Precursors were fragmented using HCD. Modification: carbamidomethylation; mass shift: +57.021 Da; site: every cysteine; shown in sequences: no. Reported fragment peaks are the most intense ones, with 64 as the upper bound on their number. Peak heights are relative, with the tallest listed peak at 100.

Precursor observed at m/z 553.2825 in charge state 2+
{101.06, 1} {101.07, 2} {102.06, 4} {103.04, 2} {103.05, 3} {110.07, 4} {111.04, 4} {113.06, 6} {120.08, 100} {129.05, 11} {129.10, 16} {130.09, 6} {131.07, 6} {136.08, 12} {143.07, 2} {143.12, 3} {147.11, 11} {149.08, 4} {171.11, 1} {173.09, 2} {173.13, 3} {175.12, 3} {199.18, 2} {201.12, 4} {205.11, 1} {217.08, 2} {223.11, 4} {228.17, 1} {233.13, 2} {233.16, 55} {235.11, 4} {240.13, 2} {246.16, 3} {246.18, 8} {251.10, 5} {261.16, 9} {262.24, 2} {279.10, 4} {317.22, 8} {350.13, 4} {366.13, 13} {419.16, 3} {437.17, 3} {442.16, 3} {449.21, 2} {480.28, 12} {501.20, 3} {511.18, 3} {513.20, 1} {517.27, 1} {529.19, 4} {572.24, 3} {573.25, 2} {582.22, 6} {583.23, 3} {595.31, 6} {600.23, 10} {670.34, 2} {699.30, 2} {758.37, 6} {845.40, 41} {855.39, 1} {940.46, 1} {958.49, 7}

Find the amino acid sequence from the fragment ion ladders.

Precursor neutral mass is 1104.550 Da (m/z 553.2825, charge state 2+).

y series from the C-terminal end, starting value H2O + H+ (19.018):
y1 147.11: +128.09 = K
y2 246.18: +99.07 = V
y3 317.22: +71.04 = A
y4 480.28: +163.06 = Y
y5 595.31: +115.03 = D
y6 758.37: +163.06 = Y
y7 845.40: +87.03 = S
y8 958.49: +113.09 = L/I
Mass difference, last y ion to MH+: 147.07 = F

The peptide that matches is FLSYDYAVK, with a calculated mass of 1104.549 Da. Telling L from I takes more than these masses.

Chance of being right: 99%
Fragment annotation: 120.08 = Imm-F | 129.10 = y1-H2O | 130.09 = y1-NH3 | 136.08 = Imm-Y | 143.12 = internal AV-CO | 147.11 = y1 | 171.11 = internal AV | 173.13 = internal LS-CO | 201.12 = internal LS | 228.17 = y2-H2O | 233.16 = a2 | 235.11 = internal YA | 246.18 = y2 | 251.10 = internal SY | 261.16 = b2 | 279.10 = internal YD | 317.22 = y3 | 350.13 = internal DYA | 366.13 = internal SYD | 442.16 = internal YDY | 449.21 = internal DYAV | 480.28 = y4 | 513.20 = internal YDYA | 529.19 = internal SYDY | 595.31 = y5 | 758.37 = y6 | 845.40 = y7 | 958.49 = y8